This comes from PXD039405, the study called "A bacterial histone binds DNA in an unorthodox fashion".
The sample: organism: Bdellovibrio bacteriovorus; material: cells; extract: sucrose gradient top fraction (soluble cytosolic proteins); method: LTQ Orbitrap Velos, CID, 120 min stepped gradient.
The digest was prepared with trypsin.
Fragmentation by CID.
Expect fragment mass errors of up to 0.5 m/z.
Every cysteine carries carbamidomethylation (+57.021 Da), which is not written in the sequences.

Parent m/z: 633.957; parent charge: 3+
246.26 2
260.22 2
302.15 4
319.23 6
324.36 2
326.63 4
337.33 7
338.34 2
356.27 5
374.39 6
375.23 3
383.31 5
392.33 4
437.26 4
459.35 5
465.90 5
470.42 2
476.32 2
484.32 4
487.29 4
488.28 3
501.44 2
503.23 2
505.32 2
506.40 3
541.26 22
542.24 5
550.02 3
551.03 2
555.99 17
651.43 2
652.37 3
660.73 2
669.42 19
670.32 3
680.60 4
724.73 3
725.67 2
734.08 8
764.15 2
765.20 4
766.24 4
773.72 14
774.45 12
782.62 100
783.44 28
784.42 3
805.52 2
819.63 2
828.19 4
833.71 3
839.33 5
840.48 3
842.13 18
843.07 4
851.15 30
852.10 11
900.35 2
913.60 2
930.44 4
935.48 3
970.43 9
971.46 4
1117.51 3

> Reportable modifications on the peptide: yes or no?
The answer is no.

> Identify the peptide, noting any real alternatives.
* AQHPEFEMFNQGTHAR | 0.99

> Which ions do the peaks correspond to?
| m/z | ion |
|---|---|
| 782.62 | y13²⁺ |
| 851.15 | y14²⁺ |
| 541.26 | y5 |
| 669.42 | y6 |
| 842.13 | y14-H2O²⁺ |
| 773.72 | y13-H2O²⁺ or y13-NH3²⁺ |
| 970.43 | b8 |
| 734.08 | y12²⁺ |
| 337.33 | b3 |
| 319.23 | b3-H2O |
| 839.33 | b7 |
| 383.31 | y3 |
| 542.24 | y5 M+1 |
| 465.90 | y8²⁺ |
| 971.46 | b8 M+1 |
| 484.32 | y4 |
| 930.44 | y8 |
| 840.48 | b7 M+1 |
| 670.32 | y6 M+1 |
| 1117.51 | b9 |
| 652.37 | y6-NH3 |
| 246.26 | y2 |
| 651.43 | y6-H2O |